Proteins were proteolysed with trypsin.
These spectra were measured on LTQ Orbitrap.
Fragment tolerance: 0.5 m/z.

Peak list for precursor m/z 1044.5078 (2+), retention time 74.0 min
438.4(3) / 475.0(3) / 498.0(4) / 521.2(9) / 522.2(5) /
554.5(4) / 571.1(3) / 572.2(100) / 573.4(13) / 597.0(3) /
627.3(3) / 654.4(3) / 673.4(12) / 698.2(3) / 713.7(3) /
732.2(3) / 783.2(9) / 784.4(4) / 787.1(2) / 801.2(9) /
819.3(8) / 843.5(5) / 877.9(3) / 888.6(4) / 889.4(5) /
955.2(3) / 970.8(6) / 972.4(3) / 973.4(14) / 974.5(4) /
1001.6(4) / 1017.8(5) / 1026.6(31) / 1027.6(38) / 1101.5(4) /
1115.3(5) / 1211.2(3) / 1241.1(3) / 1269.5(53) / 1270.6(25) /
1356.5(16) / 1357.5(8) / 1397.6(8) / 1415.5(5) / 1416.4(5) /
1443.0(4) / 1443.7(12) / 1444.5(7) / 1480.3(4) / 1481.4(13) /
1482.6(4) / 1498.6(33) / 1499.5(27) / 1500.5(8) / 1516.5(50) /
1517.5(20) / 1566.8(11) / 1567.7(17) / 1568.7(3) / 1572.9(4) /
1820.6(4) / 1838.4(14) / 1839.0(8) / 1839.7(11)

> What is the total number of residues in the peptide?
Number of residues: 18.

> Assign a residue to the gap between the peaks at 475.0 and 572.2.
Taking the difference yields 97.2, in agreement with proline (P), residue mass 97.1.

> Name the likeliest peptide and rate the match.
EWSLESSPAQNWTPPQPK(+6)
Match probability: 0.99

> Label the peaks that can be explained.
{"475.0": "y4", "572.2": "y5", "673.4": "y6", "973.4": "y8", "1101.5": "y9", "1269.5": "y11", "1356.5": "y12", "1443.7": "y13", "843.5": "y15(2+)", "732.2": "b6", "819.3": "b7", "1115.3": "b10", "1415.5": "b12", "1516.5": "b13", "1838.4": "b16", "498.0": "b4-18", "801.2": "b7-18", "1211.2": "b11-18", "1397.6": "b12-18", "1498.6": "b13-18", "1820.6": "b16-18", "573.4": "y5+i", "974.5": "y8+i", "1270.6": "y11+i", "1357.5": "y12+i", "1416.4": "b12+i", "1444.5": "y13+i", "1517.5": "b13+i"}

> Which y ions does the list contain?
y4, y5, y6, y8, y9, y11, y12, y13 and y15.

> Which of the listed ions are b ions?
b6, b7, b10, b12, b13 and b16.